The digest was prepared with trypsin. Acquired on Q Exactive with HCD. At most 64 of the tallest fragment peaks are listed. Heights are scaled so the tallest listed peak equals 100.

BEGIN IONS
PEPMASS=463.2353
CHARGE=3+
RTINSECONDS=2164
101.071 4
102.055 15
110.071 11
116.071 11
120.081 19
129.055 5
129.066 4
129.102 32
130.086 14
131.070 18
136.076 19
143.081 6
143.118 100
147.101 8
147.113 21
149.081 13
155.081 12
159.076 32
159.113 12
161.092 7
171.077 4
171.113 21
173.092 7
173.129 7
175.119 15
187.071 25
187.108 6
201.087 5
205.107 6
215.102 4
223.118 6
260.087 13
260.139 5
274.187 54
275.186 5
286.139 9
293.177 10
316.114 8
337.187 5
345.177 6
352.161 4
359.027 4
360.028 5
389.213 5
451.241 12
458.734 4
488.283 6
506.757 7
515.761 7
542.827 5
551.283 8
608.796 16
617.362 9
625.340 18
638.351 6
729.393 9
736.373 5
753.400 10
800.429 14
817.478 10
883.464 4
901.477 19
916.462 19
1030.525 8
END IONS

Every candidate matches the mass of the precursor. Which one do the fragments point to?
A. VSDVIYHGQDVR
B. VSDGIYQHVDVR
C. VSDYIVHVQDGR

Answer: B

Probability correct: 0.99
Matched peaks:
immonium Q: 101.071
immonium H: 110.071
immonium Y: 136.076
a2: 159.113
y1: 175.119
b2: 187.108
SDG internal: 260.087
y2: 274.187
DGI internal: 286.139
HVD internal: 352.161
y3: 389.213
y7^2: 458.734
y4: 488.283
y5: 625.340
y6-NH3: 736.373
y6: 753.400
y7: 916.462